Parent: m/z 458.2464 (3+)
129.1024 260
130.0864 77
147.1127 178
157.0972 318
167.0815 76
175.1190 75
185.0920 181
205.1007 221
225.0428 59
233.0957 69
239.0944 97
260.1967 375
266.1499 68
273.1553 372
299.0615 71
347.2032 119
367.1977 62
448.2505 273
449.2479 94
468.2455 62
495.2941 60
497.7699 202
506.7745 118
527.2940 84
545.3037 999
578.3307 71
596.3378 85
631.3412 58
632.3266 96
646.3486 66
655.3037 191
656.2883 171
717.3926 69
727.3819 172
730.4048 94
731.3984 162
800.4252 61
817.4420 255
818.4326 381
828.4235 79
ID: TMKPPTATPTTAR (confidence 99%)
PTMs: none
Calculated mass: 1371.7180 Da
Intensity explained: 54%
Bond coverage: 9 of 12
Precursor neutral mass: 1371.717 Da
Ions assigned:
- y5, 545.3037
- y8, 818.4326
- y5²⁺, 273.1553
- y4, 448.2505
- a2, 205.1007
- y10-H2O²⁺, 497.7699
- b7, 727.3819
- y3, 347.2032
- y10²⁺, 506.7745
- y9-H2O²⁺, 449.2479
- y5-H2O, 527.2940
- b8, 828.4235
- y1, 175.1190
- y7, 717.3926
- b2, 233.0957
- y6, 646.3486
- internal-PPTA, 367.1977
- internal-PPTAT, 468.2455
- y8-H2O, 800.4252

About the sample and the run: The sample comes from Homo sapiens. Fragmentation by HCD.